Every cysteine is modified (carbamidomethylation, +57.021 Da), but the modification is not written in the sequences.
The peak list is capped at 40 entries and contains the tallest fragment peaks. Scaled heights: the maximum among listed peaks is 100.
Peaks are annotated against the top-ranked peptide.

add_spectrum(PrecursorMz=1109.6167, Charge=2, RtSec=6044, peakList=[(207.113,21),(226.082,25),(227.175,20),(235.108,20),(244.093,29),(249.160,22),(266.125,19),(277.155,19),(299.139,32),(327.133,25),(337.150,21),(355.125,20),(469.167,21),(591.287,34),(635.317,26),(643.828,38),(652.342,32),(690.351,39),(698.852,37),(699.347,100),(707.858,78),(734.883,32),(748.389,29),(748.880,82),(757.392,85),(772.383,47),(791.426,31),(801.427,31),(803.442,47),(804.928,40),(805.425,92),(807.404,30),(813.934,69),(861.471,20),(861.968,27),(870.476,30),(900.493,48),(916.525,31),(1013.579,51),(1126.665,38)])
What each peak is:
* 244.093 = b2
* 643.828 = b11 2+
* 707.858 = b12 2+
* 757.392 = b13 2+
* 813.934 = b14 2+
* 870.476 = b15 2+
* 226.082 = b2-H2O
* 355.125 = b3-NH3
* 469.167 = b4-NH3
* 807.404 = b7-NH3
* 635.317 = b11-NH3 2+
* 698.852 = b12-H2O 2+
* 699.347 = b12-NH3 2+
* 748.389 = b13-H2O 2+
* 748.880 = b13-NH3 2+
* 804.928 = b14-H2O 2+
* 805.425 = b14-NH3 2+
* 861.471 = b15-H2O 2+
* 861.968 = b15-NH3 2+
* 207.113 = YA-CO internal
* 227.175 = LI internal
* 235.108 = YA internal
* 249.160 = IY-CO internal
* 266.125 = HQ internal
* 277.155 = IY internal
* 591.287 = PVEHQ internal
Candidates:
1. QDQNKPLPVEHQVLIIYAL [85%]
PTMs: none | Molecular formula: C102H164N26O29 | Explained intensity: 67% | Bond coverage: 6 of 18 | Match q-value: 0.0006 | Protein: ATP synthase subunit alpha (atpA, P63675) | Position in protein: 422-440 | Taxon: Staphylococcus aureus | Precursor neutral mass: 2217.219 Da | Order not fixed by the main ion series: Q1-D2, Q3-H11, I16-L19

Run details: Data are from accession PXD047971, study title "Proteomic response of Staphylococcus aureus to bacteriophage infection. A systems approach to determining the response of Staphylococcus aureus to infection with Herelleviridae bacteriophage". Species: Staphylococcus aureus. Conditions of this sample: strain: SA191REV (sequence type 239); material: cells; medium: LB. The digestion used trypsin. Mass spectrometer: Q Exactive HF.